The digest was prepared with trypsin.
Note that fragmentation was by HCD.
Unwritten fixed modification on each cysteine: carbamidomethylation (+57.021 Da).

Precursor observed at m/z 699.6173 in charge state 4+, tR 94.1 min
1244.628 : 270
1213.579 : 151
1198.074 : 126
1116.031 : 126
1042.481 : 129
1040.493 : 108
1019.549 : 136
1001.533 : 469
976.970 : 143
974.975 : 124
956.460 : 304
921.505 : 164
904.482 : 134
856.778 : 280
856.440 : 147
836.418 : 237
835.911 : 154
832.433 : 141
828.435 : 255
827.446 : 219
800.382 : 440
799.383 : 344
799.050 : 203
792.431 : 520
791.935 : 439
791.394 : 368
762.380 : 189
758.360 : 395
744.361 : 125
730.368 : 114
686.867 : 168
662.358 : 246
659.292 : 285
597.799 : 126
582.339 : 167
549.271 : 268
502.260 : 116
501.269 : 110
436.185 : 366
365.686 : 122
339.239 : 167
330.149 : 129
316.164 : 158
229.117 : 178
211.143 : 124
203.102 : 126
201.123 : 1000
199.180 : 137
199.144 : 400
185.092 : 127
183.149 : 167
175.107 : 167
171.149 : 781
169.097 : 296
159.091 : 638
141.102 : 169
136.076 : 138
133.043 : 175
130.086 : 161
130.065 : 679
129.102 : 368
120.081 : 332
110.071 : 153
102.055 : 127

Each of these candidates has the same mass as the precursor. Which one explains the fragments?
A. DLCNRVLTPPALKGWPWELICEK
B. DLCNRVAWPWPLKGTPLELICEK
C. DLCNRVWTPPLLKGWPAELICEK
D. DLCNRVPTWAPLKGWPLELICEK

DLCNRVPTWAPLKGWPLELICEK (D).

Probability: 99%
Marked peaks: 102.055 -> Imm-E, 129.102 -> y(1)-H2O, 130.086 -> y(1)-NH3, 133.043 -> Imm-C(cam), 141.102 -> internal AP-CO, 159.091 -> Imm-W, 169.097 -> internal AP, 183.149 -> internal PL-CO, 201.123 -> a(2), 211.143 -> internal PL, 229.117 -> b(2), 330.149 -> b(5)++, 339.239 -> internal PLK, 436.185 -> y(3), 501.269 -> y(8)++, 549.271 -> y(4), 582.339 -> internal PLKGW, 659.292 -> b(5), 662.358 -> y(5), 686.867 -> y(11)++, 730.368 -> a(6), 758.360 -> b(6), 791.394 -> y(6), 791.935 -> y(13)++, 792.431 -> y(13)++ M+1, 827.446 -> y(14)++, 856.440 -> y(21)+++, 856.778 -> y(21)+++ M+1, 904.482 -> y(7), 956.460 -> b(8), 1001.533 -> y(8), 1019.549 -> y(17)++, 1213.579 -> b(10), 1244.628 -> y(10)